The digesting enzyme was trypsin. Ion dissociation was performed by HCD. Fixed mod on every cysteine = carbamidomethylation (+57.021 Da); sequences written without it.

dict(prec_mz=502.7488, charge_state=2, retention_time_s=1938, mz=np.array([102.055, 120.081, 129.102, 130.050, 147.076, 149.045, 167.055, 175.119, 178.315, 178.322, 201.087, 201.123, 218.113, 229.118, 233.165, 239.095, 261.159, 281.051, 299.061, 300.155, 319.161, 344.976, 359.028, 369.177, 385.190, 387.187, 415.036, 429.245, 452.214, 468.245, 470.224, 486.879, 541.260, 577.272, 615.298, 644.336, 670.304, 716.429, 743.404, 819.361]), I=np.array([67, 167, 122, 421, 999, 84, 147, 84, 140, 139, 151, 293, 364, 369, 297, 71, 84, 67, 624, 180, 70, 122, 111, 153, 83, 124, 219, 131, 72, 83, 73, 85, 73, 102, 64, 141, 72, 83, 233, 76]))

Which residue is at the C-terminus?
Glutamine [Q].

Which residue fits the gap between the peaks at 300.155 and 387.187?
The observed gap, 87.032, agrees with the residue mass of serine (S), 87.032.

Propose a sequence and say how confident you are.
VEASVEATAQ
Match probability: 99%

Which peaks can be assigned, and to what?
mz,ion
102.055,immonium E
130.050,y1-NH3
147.076,y1
201.087,y2-NH3
201.123,a2
218.113,y2
229.118,b2
300.155,b3
319.161,y3
369.177,b4-H2O
387.187,b4
468.245,b5-H2O
615.298,b6

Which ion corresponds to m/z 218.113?
Assignment for m/z 218.113: y2, i.e. the last 2 residues (AQ), charge 1+.

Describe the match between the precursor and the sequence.
Using the theoretical m/z of 502.7484, one obtains an error of +0.8 ppm.

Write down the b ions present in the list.
b2, b3, b4 and b6.